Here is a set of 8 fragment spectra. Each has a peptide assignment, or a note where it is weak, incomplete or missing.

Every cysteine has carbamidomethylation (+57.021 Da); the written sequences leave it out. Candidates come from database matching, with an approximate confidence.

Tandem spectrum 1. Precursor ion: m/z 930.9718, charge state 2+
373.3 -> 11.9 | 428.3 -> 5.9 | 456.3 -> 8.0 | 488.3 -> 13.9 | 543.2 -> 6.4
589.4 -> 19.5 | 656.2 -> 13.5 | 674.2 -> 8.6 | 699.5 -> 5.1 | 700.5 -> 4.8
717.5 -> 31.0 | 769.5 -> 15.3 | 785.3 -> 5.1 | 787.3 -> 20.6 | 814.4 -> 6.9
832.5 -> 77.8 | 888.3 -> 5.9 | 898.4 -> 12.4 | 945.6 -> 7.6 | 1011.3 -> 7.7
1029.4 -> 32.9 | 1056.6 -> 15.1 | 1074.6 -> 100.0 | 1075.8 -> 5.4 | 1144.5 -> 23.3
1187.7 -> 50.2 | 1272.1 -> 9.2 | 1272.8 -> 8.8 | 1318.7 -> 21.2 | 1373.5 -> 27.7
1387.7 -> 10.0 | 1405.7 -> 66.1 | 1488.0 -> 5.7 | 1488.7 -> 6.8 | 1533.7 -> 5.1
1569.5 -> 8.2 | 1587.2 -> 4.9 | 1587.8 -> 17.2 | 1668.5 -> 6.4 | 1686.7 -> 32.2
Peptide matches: {"GIDGISMIELDQTDVVR": "almost certain"}
Molecular formula: C78H133N21O29S; Calculated monoisotopic mass: 1859.9299 Da; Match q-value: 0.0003; From protein: PhoH-like protein (phoH, P46343); Order taken from the database: G1-I5
Ion assignments:
y3	373.3
y4	488.3
y5	589.4
y6	717.5
y7	832.5
y8	945.6
y9	1074.6
y10	1187.7
y11	1318.7
y12	1405.7
b5	456.3
b6	543.2
b7	674.2
b8	787.3
b10	1029.4
b11	1144.5
b12	1272.8
b13	1373.5
b14	1488.7
b15	1587.8
b16	1686.7
y6-H2O	699.5
y7-H2O	814.4
y9-H2O	1056.6
y12-H2O	1387.7
b7-H2O	656.2
b8-H2O	769.5
b9-H2O	898.4
b10-H2O	1011.3
a5	428.3
y9 M+1	1075.8

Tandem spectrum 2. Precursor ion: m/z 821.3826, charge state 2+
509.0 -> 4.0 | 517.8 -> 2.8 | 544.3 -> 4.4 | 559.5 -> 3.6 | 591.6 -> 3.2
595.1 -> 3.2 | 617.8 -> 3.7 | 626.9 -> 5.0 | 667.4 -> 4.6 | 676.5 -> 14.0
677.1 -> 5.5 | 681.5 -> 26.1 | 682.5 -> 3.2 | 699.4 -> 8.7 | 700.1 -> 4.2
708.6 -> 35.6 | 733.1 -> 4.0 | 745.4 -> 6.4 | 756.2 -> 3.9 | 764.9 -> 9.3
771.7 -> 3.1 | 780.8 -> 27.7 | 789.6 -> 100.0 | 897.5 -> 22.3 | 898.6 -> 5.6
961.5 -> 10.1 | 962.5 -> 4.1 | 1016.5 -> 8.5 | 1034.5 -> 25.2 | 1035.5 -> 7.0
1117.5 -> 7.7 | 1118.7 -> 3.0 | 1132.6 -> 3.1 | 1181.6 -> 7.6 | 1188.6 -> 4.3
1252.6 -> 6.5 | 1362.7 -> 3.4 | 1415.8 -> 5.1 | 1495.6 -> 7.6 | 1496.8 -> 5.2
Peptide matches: {"ILYAM(ox)HTDGNTFDK": "almost certain"}
Molecular formula: C72H108N18O24S; Calculated monoisotopic mass: 1640.7505 Da; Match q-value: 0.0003; From protein: DNA topoisomerase 4 subunit A (parC, Q45066); Order taken from the database: T7-D8, G9-N10, T11-D13
Ion assignments:
y6	681.5
y8	897.5
y9	1034.5
y9 2+	517.8
y10	1181.6
y10 2+	591.6
y11	1252.6
y11 2+	626.9
y12	1415.8
y12 2+	708.6
y13 2+	764.9
b6	745.4
b8	961.5
b10	1132.6
b13	1495.6
y9-H2O	1016.5
y12-H2O 2+	699.4
b12-H2O	1362.7
y6 M+1	682.5
y8 M+1	898.6
b8 M+1	962.5
y9 M+1	1035.5

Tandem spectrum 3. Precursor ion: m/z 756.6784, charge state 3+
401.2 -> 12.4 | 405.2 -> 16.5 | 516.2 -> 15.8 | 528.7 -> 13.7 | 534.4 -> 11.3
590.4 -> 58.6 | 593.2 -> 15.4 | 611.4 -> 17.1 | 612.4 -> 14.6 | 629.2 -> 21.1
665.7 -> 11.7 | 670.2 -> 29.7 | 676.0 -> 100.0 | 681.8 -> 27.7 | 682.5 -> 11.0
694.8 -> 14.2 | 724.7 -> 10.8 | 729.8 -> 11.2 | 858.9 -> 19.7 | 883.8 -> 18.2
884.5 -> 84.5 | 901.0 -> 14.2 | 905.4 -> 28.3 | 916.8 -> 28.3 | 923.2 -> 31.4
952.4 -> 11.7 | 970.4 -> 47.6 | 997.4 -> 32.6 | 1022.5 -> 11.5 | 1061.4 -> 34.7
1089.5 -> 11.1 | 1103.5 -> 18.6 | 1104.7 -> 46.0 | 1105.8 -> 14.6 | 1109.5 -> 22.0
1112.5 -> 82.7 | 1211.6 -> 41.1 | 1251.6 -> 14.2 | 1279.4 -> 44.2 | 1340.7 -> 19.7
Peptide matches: {"(pyro)-QIPNPTTSFESISM(ox)TTEEEK": "highly likely"}
Molecular formula: C96H150N22O39S; Calculated monoisotopic mass: 2267.0151 Da; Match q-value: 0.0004; From protein: Replication initiation factor RepA (repA, Q84BM6); Order taken from the database: Q1-I2, P3-N4, P5-S11, S13-T16
Ion assignments:
y3	405.2
y4	534.4
y8	970.4
y16 2+	916.8
y18 2+	1022.5
b11 2+	593.2
b18 2+	997.4
b19 2+	1061.4
b16-H2O 2+	858.9
y4-H2O or b5-NH3	516.2
y8-H2O or b9-NH3	952.4

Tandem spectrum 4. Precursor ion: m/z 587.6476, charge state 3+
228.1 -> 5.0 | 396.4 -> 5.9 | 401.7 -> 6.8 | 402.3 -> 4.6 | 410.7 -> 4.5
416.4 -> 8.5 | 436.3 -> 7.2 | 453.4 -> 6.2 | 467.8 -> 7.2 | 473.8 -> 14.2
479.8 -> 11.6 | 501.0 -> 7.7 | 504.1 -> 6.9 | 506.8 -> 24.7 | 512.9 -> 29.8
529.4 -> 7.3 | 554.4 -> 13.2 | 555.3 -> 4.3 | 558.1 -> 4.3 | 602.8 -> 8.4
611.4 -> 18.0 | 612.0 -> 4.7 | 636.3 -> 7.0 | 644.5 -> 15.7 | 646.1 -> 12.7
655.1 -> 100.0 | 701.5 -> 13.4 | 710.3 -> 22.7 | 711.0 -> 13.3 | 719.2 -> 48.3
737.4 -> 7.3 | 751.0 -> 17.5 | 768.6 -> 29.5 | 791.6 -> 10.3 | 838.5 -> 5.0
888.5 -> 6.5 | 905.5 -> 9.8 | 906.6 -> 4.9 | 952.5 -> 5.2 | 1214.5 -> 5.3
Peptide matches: {"QPVQSNTTNFDILKR": "almost certain"}
Molecular formula: C76H125N23O25; Calculated monoisotopic mass: 1759.9217 Da; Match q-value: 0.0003; From protein: Cell cycle protein GpsB (gpsB, P0CI74); Order taken from the database: Q1-P2, L13-R15
Ion assignments:
y3	416.4
y4	529.4
y5	644.5
y6	791.6
y6 2+	396.4
y7	905.5
y8 2+	504.1
y9 2+	554.4
y10 2+	611.4
y11 2+	655.1
y12 2+	719.2
y12 3+	479.8
y13 2+	768.6
y13 3+	512.9
y7-NH3	888.5
y11-H2O 2+	646.1
b4-NH3	436.3
b6-H2O	636.3
b7-H2O	737.4
b8-H2O	838.5
b9-H2O	952.5
b11-H2O	1214.5
y10-NH3 2+ or y10-H2O 2+	602.8
y7 M+1	906.6

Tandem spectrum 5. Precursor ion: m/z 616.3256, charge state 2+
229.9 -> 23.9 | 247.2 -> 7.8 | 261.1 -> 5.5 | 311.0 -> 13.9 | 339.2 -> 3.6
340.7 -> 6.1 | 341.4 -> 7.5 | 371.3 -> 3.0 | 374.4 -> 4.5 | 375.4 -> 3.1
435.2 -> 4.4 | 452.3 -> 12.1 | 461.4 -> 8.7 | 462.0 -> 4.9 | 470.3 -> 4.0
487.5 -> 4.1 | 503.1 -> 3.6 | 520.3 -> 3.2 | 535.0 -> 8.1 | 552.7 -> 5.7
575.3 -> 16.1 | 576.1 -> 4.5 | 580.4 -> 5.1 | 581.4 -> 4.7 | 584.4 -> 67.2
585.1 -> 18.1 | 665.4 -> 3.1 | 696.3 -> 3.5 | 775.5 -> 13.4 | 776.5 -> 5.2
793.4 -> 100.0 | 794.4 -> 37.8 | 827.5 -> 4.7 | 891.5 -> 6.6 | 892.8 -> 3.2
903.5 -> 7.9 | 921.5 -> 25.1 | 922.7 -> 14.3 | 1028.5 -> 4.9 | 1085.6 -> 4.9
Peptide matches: {"YM(ox)KPLIEHGK": "highly likely"}
Molecular formula: C56H90N14O15S; Calculated monoisotopic mass: 1230.6431 Da; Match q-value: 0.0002; From protein: DNA topoisomerase 4 subunit B (parE, Q59192); Order taken from the database: none
Ion assignments:
y4	470.3
y6	696.3
y7	793.4
y8	921.5
y8 2+	461.4
y9 2+	535.0
b2	311.0
b7	891.5
b8	1028.5
b9	1085.6
y7-H2O	775.5
y8-H2O	903.5
y8-H2O 2+ or y4-H2O	452.3
y7 M+1	794.4
y8 M+1	922.7

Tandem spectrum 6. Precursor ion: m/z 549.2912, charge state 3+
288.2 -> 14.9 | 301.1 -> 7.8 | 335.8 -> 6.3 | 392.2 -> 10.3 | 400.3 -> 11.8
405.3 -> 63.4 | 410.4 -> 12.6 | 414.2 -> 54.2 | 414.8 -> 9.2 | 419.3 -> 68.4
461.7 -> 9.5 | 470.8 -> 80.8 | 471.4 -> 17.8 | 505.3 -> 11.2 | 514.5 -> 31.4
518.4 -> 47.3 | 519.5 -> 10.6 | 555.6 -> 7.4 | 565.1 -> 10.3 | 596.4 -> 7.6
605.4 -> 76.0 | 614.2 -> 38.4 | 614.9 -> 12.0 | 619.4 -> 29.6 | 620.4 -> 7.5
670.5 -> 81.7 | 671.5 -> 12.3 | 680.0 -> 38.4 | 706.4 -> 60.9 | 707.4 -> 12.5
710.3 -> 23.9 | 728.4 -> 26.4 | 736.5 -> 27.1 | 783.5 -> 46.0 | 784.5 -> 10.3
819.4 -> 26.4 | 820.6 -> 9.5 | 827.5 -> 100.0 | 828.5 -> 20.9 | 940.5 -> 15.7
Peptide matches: {"DRPEETVISTVMLR": "almost certain"}
Molecular formula: C69H120N20O24S; Calculated monoisotopic mass: 1644.8505 Da; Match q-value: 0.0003; From protein: Ribonuclease R (rnr, O32231); Order taken from the database: D1-T6
Ion assignments:
y2	288.2
y3	419.3
y4	518.4
y5	619.4
y6	706.4
y7	819.4
y7 2+	410.4
b6	728.4
b7	827.5
b7 2+	414.2
b8	940.5
b8 2+	470.8
b9 2+	514.5
b10 2+	565.1
b11 2+	614.2
b12 2+	680.0
b13 2+	736.5
b6-H2O	710.3
b7-H2O 2+	405.3
b8-H2O 2+	461.7
b11-H2O 2+	605.4
b9-H2O 2+ or y13-H2O 3+	505.3
y4 M+1	519.5
y5 M+1	620.4
y6 M+1	707.4
y7 M+1	820.6
b7 M+1	828.5

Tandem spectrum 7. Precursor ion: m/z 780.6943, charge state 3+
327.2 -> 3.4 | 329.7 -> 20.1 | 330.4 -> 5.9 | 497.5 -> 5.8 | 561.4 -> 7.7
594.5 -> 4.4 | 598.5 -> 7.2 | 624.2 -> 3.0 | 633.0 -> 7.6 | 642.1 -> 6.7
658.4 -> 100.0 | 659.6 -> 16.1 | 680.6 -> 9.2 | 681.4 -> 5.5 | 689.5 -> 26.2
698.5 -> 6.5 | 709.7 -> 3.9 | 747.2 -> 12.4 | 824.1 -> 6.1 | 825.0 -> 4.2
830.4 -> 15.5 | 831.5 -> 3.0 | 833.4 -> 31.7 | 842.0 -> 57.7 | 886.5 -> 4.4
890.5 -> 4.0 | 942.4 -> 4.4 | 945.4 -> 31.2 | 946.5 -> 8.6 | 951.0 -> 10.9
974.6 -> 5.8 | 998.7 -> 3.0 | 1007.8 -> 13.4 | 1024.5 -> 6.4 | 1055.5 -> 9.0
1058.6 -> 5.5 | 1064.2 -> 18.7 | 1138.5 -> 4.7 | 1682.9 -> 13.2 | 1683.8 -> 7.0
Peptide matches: {"NVLIEM(ox)HGNNGSIDGDPPAAM(ox)R": "almost certain"}
Molecular formula: C95H154N30O35S2; Calculated monoisotopic mass: 2339.0634 Da; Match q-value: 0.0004; From protein: DNA topoisomerase 4 subunit A (parC, Q45066); Order taken from the database: N1-V2, M6-N9, G15-D16, P18-A19, A20-R22
Ion assignments:
y5	561.4
y6	658.4
y6 2+	329.7
y8	830.4
y9	945.4
y10	1058.6
y17 2+	886.5
y18 2+	951.0
y19 2+	1007.8
y20 2+	1064.2
y20 3+	709.7
b3	327.2
b9	1024.5
b10	1138.5
b11 2+	598.5
b12 2+	642.1
b16	1682.9
b16 2+	842.0
b17 2+	890.5
b19 2+	974.6
y19-H2O 2+	998.7
b12-H2O 2+	633.0
b13-H2O 2+	689.5
b14-H2O 2+	747.2
b16-H2O 2+ or b16-NH3 2+	833.4
y6 M+1	659.6
y8 M+1	831.5
y9 M+1	946.5
b16 M+1	1683.8

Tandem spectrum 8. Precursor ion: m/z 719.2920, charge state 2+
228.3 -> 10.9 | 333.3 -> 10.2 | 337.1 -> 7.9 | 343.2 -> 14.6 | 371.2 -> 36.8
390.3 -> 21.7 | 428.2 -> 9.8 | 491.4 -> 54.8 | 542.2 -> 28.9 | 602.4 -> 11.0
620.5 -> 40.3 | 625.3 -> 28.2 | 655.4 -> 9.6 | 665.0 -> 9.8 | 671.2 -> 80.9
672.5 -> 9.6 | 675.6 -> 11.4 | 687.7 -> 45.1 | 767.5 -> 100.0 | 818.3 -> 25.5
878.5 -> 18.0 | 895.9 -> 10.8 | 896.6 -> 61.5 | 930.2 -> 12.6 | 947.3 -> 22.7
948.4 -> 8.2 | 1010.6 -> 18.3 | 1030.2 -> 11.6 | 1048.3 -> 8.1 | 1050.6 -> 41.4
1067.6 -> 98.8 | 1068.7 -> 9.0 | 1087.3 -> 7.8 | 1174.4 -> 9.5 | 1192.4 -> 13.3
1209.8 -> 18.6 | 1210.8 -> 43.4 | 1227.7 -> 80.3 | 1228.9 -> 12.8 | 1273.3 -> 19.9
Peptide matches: unassigned

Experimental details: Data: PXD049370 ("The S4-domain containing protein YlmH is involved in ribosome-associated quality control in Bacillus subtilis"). The specimen is from Bacillus subtilis subsp. subtilis str. 168. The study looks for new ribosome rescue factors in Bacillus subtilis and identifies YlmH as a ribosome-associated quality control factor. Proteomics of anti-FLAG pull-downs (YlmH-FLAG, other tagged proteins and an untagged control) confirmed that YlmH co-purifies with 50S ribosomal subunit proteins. The proteins underwent trypsin digestion. Data acquired on Q Exactive Plus. Fragments were measured at unit resolution, so match them within 0.5 m/z.